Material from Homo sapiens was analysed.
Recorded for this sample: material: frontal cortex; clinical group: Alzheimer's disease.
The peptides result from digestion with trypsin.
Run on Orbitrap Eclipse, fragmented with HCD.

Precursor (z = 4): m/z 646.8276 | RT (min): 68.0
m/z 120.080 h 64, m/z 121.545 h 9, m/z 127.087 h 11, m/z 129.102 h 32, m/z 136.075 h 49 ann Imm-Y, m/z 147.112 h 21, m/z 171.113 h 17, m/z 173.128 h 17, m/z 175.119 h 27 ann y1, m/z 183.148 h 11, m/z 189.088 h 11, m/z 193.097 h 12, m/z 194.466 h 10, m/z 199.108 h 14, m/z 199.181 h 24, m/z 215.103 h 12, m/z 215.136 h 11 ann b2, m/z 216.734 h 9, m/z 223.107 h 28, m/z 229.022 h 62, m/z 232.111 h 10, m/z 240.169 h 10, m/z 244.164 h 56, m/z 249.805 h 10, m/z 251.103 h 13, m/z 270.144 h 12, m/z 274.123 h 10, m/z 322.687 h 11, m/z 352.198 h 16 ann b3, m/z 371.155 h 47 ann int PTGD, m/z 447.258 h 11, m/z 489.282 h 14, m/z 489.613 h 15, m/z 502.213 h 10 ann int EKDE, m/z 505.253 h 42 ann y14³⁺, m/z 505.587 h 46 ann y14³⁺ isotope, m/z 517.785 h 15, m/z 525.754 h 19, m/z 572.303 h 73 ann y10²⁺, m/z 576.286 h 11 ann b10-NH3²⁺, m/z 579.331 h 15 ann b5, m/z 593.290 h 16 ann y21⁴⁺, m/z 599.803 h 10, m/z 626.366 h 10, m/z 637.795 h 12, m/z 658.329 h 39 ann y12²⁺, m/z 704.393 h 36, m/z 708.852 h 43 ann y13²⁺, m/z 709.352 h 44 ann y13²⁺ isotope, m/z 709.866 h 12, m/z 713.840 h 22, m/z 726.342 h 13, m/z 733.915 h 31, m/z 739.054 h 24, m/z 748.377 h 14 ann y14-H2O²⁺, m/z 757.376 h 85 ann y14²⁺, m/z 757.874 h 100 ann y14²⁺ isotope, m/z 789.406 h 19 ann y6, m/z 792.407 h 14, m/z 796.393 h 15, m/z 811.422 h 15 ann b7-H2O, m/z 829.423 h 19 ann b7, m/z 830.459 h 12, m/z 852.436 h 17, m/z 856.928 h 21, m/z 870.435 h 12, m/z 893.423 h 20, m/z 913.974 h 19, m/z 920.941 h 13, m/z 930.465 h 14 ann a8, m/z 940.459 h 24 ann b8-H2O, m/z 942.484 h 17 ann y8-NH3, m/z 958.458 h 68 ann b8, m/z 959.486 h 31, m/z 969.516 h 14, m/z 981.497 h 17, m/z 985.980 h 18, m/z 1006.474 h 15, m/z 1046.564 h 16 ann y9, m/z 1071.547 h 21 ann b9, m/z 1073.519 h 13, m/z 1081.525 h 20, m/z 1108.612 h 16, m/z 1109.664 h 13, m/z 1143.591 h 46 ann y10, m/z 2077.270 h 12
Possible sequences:
1. ITHLNYSELPTGDPSGIEKDELR | 0.99
PTMs: none | Explained intensity: 47% | Bond coverage: 12 of 22 | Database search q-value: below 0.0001 | From protein: Protein LRATD1 (LRATD1, Q96KN4) | Protein positions: 8-30 | Taxon: Homo sapiens | Neutral mass: 2583.281 Da | Stretches of unproven order: I1-T2, L4-N5, Y6-S7, G12-D13, S15-I17, E18-L22